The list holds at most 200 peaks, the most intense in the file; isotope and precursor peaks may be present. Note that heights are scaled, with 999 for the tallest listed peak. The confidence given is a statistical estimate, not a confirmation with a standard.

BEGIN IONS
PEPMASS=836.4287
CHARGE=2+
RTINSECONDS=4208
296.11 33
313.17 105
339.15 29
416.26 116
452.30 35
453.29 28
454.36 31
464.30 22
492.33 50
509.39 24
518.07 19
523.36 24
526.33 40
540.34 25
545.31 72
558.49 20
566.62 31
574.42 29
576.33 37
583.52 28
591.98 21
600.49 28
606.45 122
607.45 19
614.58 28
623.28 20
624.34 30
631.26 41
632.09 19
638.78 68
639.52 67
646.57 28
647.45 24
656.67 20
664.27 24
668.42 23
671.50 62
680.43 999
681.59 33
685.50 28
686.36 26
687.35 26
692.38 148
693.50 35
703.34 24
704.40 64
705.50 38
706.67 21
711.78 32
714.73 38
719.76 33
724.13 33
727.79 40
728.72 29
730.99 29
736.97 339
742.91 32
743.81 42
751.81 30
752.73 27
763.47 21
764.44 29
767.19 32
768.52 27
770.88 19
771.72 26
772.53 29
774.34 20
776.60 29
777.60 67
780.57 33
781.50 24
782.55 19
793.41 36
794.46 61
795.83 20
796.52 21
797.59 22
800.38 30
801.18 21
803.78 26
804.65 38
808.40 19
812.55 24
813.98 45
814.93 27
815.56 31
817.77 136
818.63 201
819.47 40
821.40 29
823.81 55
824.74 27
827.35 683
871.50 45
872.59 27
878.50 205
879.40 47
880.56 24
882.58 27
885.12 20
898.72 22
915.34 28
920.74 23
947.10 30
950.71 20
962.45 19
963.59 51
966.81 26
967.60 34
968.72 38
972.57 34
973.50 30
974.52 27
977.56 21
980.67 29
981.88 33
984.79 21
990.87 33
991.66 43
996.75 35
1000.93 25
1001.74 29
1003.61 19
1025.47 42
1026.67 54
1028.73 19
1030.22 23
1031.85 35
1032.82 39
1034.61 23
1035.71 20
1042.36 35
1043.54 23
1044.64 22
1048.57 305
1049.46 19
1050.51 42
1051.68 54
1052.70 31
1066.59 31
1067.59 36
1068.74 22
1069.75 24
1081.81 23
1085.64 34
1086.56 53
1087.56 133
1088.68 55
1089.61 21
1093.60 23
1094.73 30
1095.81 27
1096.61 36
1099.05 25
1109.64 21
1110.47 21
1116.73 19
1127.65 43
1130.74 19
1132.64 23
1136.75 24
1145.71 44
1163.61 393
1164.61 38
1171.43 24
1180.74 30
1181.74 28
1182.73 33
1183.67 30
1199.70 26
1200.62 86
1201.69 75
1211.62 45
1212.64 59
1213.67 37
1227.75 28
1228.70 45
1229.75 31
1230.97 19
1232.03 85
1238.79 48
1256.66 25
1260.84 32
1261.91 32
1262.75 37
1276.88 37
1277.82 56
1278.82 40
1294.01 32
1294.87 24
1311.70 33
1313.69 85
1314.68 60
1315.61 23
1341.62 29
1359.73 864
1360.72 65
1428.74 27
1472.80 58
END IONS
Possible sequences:
#1 QALPVN(+0.98)GIWFEGPSR	99%
Precursor error: +0.7 ppm | Share of listed intensity explained: 46% | Bond coverage: 9 of 14 | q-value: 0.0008
Peak annotations: 416.26 y4, 545.31 y5, 692.38 y6, 878.50 y7, 1048.57 y9, 1163.61 y10, 1359.73 y12, 680.43 y12 2+, 1472.80 y13, 736.97 y13 2+, 313.17 b3, 509.39 b5, 624.34 b6, 794.46 b8, 1127.65 b10, 1256.66 b11, 1313.69 b12, 492.33 b5-NH3, 606.45 b6-H2O, 1109.64 b10-H2O, 827.35 parent-H2O 2+, 693.50 y6 iso1, 879.40 y7 iso1, 1049.46 y9 iso1, 1164.61 y10 iso1, 1314.68 b12 iso1, 1360.72 y12 iso1

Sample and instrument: Cell pellets sonicated, proteins separated by SDS-PAGE with in-gel digestion, or S-Trap plus basic pH reversed-phase fractionation for pairwise pellets; supernatants enriched with StrataClean beads then gel. C18 nanoLC, CID data-dependent MS/MS on LTQ Orbitrap, Velos Pro or Elite. The digest was prepared with trypsin. Dissociation method: CID. Fragment m/z values are accurate only to about 0.5.